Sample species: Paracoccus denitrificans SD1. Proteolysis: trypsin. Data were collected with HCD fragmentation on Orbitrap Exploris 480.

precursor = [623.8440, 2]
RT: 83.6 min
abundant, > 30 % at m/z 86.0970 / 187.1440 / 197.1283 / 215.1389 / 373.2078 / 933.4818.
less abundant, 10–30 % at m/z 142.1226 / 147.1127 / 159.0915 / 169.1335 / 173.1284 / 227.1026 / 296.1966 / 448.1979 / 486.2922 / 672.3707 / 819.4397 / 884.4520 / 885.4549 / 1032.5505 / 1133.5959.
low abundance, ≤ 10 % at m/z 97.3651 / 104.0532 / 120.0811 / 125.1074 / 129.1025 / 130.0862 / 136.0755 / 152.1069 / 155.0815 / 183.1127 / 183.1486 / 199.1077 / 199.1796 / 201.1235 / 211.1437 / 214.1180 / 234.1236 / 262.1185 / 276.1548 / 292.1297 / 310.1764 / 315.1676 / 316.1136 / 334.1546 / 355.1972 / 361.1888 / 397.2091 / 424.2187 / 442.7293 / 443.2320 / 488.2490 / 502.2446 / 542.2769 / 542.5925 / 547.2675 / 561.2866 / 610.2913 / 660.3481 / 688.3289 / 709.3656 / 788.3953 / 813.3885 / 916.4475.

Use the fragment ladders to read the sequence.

The uncharged mass of the precursor at m/z 623.8440 (2+) is 1245.673 Da.

y ions, from the C-terminus, starting at water plus a proton (19.018):
y1 147.1127: +128.0949 = K
y2 276.1548: +129.0421 = E
y3 373.2078: +97.0530 = P
y4 486.2922: +113.0844 = L/I
y5 672.3707: +186.0785 = W
y6 819.4397: +147.0690 = F
y7 933.4818: +114.0421 = N
y8 1032.5505: +99.0687 = V
y9 1133.5959: +101.0454 = T
Delta mass, final y ion to intact peptide (MH+): 113.08 = L/I

The matched sequence, LTVNFWLPEK, has a theoretical mass of 1245.676 Da. The masses do not tell L from I, so that choice is not read from the ladders.

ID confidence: confident, 99%
Annotation: 147.1127 -> y_1; 276.1548 -> y_2; 373.2078 -> y_3; 486.2922 -> y_4; 672.3707 -> y_5; 819.4397 -> y_6; 933.4818 -> y_7; 1032.5505 -> y_8; 1133.5959 -> y_9; 215.1389 -> b_2; 129.1025 -> y_1-H2O; 130.0862 -> y_1-NH3; 355.1972 -> y_3-H2O; 916.4475 -> y_7-NH3; 197.1283 -> b_2-H2O; 296.1966 -> b_3-H2O; 187.1440 -> a_2; 173.1284 -> internal TV-CO; 183.1127 -> internal TV-H2O; 183.1486 -> internal LP-CO; 199.1077 -> internal PE-CO; 201.1235 -> internal TV; 211.1437 -> internal LP; 214.1180 -> internal VN; 227.1026 -> internal PE; 234.1236 -> internal NF-CO; 262.1185 -> internal NF; 315.1676 -> internal TVN; 334.1546 -> internal FW; 361.1888 -> internal VNF; 448.1979 -> internal NFW; 547.2675 -> internal VNFW; 86.0970 -> immonium L/I; 120.0811 -> immonium F; 159.0915 -> immonium W